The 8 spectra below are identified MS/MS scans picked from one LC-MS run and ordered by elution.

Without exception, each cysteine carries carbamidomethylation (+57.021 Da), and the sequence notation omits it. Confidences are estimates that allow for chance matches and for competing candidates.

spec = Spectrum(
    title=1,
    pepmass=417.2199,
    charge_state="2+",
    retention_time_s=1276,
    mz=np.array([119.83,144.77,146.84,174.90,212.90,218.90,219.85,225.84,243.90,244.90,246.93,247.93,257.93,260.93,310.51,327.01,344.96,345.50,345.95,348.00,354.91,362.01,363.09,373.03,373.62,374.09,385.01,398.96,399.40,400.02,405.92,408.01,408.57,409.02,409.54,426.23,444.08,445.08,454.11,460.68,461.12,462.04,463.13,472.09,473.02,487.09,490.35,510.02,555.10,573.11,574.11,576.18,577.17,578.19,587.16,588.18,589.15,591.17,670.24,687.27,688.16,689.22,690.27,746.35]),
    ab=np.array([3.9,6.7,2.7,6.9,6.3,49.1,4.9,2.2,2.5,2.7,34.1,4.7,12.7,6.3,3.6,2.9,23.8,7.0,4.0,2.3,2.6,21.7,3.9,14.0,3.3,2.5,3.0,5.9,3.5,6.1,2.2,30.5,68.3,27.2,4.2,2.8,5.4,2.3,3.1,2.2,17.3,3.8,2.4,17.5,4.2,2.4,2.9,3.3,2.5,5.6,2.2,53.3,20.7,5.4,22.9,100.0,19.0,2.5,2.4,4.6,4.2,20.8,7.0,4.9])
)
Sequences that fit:
1. SGLDVTNK	0.99
Modifications: none | Order not fixed by the main ion series: none
Fragment assignments: 576.18 -> y5, 408.01 -> p-18^2, 362.01 -> y3, 689.22 -> y6, 577.17 -> y5 isotope, 472.09 -> b5, 461.12 -> y4, 373.03 -> b4, 257.93 -> b3, 690.27 -> y6 isotope, 260.93 -> y2, 573.11 -> b6, 746.35 -> y7, 687.27 -> b7, 473.02 -> b5 isotope, 363.09 -> y3 isotope, 462.04 -> y4 isotope, 454.11 -> b5-18, 555.10 -> b6-18, 670.24 -> b7-17, 574.11 -> b6 isotope

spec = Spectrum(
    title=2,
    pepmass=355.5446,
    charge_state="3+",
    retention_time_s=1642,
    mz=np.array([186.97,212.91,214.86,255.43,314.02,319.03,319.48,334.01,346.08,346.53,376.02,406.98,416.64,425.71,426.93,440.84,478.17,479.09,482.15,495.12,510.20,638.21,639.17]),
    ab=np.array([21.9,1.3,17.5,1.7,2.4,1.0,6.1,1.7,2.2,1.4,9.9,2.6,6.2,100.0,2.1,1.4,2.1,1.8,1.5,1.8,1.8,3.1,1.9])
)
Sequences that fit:
1. TIVIGAPTHR	0.99
Modifications: none | Order not fixed by the main ion series: T1-I2, G5-R10
Fragment assignments: 425.71 -> y8^2, 186.97 -> a2, 214.86 -> b2, 376.02 -> y7^2, 416.64 -> y8-18^2, 319.48 -> y6^2, 638.21 -> y6, 314.02 -> b3

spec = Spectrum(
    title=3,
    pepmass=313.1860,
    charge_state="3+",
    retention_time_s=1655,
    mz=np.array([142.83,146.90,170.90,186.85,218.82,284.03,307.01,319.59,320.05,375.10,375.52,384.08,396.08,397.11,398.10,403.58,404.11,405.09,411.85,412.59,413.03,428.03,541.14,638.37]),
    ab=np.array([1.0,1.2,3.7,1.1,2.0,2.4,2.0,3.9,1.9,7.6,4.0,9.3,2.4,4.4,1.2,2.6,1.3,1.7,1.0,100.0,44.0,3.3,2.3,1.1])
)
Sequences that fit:
1. LGEAGLLHK	0.99
Modifications: none | Order not fixed by the main ion series: A4-G5, L7-H8
Fragment assignments: 412.59 -> y8^2, 384.08 -> y7^2, 375.10 -> y7-18^2, 397.11 -> y3, 319.59 -> y6^2, 170.90 -> b2, 428.03 -> b5, 403.58 -> y8-18^2, 396.08 -> b8^2, 541.14 -> b6, 398.10 -> y3 isotope

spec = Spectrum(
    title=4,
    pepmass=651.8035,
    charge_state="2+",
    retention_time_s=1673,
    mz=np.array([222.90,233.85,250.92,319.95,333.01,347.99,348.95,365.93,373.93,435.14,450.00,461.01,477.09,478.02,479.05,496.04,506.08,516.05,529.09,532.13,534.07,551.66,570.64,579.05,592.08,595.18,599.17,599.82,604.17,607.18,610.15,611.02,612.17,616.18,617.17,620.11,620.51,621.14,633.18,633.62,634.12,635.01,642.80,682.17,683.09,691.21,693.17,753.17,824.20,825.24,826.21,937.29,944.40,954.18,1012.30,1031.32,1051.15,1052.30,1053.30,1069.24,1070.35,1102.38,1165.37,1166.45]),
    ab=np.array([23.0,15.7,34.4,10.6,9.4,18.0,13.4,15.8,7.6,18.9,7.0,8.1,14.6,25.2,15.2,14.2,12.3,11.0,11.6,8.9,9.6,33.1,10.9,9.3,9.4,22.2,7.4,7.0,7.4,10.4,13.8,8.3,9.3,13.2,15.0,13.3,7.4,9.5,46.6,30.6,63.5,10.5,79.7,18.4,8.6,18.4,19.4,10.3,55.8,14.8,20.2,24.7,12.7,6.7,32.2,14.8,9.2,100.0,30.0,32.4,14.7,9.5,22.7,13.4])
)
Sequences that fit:
1. HLDIMTNEDSK	0.99
Modifications: none | Order not fixed by the main ion series: S10-K11
Fragment assignments: 1052.30 -> y9, 642.80 -> p-18^2, 824.20 -> y7, 250.92 -> b2, 1069.24 -> b9, 1053.30 -> y9 isotope, 478.02 -> y4, 937.29 -> y8, 222.90 -> a2, 1165.37 -> y10, 693.17 -> y6 or b6-18, 347.99 -> b3-18, 365.93 -> b3, 233.85 -> y2, 479.05 -> b4, 1070.35 -> b9 isotope, 610.15 -> b5, 1166.45 -> y10 isotope, 348.95 -> y3, 592.08 -> y5, 461.01 -> y4-17 or b4-18, 954.18 -> b8

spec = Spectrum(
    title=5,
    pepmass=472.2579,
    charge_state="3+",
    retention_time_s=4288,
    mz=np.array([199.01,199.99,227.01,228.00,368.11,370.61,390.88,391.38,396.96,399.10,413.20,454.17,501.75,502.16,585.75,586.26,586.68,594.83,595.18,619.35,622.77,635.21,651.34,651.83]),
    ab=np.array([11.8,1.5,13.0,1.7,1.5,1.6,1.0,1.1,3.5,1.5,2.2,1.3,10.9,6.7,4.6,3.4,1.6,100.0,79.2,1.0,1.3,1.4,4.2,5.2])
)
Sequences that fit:
1. LLWGTANLFSHR	0.90
Modifications: none | Order not fixed by the main ion series: G4-R12
Fragment assignments: 594.83 -> y10^2, 227.01 -> b2, 199.01 -> a2, 501.75 -> y9^2, 651.83 -> y11^2, 585.75 -> y10-18^2, 396.96 -> y10^3, 413.20 -> b3

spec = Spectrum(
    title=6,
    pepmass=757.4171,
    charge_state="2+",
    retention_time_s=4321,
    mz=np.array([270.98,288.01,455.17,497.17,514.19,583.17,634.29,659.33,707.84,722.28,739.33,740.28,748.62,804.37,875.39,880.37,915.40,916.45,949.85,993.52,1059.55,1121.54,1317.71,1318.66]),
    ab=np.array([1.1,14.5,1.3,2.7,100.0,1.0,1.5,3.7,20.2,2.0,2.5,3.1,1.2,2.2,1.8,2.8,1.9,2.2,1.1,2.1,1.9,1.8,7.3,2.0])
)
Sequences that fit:
1. VPPVQLMDATLTTK	0.90
Modifications: none | Order not fixed by the main ion series: P3-V4, L6-K14
Fragment assignments: 707.84 -> y13^2, 1317.71 -> y12, 659.33 -> y12^2, 497.17 -> y9^2, 993.52 -> y9, 1318.66 -> y12 isotope, 1121.54 -> y10

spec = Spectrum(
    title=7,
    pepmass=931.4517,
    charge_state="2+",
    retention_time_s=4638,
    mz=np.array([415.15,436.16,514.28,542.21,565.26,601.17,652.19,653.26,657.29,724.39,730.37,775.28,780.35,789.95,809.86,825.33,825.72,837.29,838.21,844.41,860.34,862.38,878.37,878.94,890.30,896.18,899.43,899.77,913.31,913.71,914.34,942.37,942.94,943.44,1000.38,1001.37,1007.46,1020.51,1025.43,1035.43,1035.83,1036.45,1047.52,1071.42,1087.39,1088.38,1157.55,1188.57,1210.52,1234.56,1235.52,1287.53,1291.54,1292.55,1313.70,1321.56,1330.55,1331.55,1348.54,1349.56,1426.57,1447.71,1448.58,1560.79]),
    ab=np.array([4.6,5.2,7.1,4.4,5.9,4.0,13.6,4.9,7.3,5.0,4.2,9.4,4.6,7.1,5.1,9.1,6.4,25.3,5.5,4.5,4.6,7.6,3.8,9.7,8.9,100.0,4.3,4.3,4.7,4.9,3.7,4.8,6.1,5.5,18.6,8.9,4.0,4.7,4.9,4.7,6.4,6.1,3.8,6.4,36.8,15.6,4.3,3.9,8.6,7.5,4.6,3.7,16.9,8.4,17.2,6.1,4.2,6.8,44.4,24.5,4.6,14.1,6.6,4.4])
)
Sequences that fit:
1. VLAMVGGFSYGQSEFNR	0.99
Modifications: none | Order not fixed by the main ion series: V1-L2, F15-R17
Fragment assignments: 1348.54 -> y12, 1087.39 -> y9, 837.29 -> y7, 1349.56 -> y12 isotope, 1000.38 -> y8, 1291.54 -> y11, 1088.38 -> y9 isotope, 1447.71 -> y13, 652.19 -> y5, 775.28 -> b8, 825.33 -> y15^2, 1001.37 -> y8 isotope, 1210.52 -> b12, 1292.55 -> y11 isotope, 862.38 -> b9, 1234.56 -> y10, 514.28 -> b5, 789.95 -> y14^2, 1331.55 -> y12-17, 1448.58 -> y13 isotope, 565.26 -> y4, 838.21 -> y7 isotope, 436.16 -> y3, 724.39 -> y13^2, 1025.43 -> b10, 653.26 -> y5 isotope, 1426.57 -> b14, 1235.52 -> y10 isotope, 780.35 -> y6, 415.15 -> b4, 844.41 -> b9-18, 1330.55 -> y12-18, 1007.46 -> b10-18

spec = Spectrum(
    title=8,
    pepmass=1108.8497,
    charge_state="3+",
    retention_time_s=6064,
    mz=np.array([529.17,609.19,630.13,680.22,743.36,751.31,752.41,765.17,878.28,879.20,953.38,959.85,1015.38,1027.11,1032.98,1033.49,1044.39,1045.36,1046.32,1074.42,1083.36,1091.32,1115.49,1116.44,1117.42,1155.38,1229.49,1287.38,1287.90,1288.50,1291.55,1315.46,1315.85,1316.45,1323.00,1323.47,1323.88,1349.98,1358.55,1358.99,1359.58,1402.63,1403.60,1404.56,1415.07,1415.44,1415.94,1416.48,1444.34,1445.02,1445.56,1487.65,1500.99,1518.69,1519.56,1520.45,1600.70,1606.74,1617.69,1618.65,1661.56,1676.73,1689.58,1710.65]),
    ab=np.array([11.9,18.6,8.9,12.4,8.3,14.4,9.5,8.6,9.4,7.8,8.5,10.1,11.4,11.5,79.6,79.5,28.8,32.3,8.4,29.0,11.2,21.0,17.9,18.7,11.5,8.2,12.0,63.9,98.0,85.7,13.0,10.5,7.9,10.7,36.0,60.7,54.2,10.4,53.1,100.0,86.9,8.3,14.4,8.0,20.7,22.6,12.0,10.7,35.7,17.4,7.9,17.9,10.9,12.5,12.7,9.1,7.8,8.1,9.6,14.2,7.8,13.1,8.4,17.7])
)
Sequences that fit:
1. LDPLGIAAPVDDYHELSPENYGFTAADYDR	0.90
Modifications: none | Order not fixed by the main ion series: L1-D2, P3-G5, P9-E15, L16-S17, P18-Y21, G22-R30
Fragment assignments: 1358.99 -> y24^2, 1287.90 -> y22^2, 1032.98 -> y28^3, 1323.47 -> y23^2, 1074.42 -> y18^2 or b20^2, 1415.44 -> y25^2, 609.19 -> b6, 751.31 -> b8, 1403.60 -> y12-18, 1519.56 -> y13 isotope, 1518.69 -> y13, 680.22 -> b7, 1015.38 -> y9, 1155.38 -> b21^2, 1606.74 -> b15

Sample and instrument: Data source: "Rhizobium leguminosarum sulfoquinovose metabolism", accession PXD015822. The sample is from Rhizobium cf. leguminosarum. Enzyme used for proteolysis: trypsin. The mass spectrometer used was LTQ Orbitrap Elite, with CID as the fragmentation method. Low-resolution MS/MS; allow 0.5 m/z on fragment masses.